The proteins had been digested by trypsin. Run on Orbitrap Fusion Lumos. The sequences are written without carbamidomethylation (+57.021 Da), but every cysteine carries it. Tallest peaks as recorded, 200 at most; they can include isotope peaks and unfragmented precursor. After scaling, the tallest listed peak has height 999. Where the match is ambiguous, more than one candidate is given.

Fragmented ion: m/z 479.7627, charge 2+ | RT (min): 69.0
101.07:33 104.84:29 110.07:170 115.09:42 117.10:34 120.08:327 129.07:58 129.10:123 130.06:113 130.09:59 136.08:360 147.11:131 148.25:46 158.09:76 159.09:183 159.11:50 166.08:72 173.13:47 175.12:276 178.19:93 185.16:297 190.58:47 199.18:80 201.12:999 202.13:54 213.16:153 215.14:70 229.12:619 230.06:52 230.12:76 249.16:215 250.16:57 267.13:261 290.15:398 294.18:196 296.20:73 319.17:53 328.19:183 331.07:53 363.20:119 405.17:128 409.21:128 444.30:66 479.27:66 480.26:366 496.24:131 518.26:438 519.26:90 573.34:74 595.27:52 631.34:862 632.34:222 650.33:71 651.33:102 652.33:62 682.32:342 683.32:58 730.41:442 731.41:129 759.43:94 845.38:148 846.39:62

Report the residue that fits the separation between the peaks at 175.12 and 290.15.
Observed 115.03, residue mass 115.03, matched to aspartate (D).

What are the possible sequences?
DLVIIDDR
Confidence: 0.99

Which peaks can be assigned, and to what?
y1 (175.12), y2 (290.15), y3 (405.17), y4 (518.26), y5 (631.34), y6 (730.41), b2 (229.12), b3 (328.19), y1-NH3 (158.09), a2 (201.12), LV-CO internal (185.16), LV internal (213.16), a2 M+1 (202.13), b2 M+1 (230.12), y4 M+1 (519.26), y5 M+1 (632.34), y6 M+1 (731.41)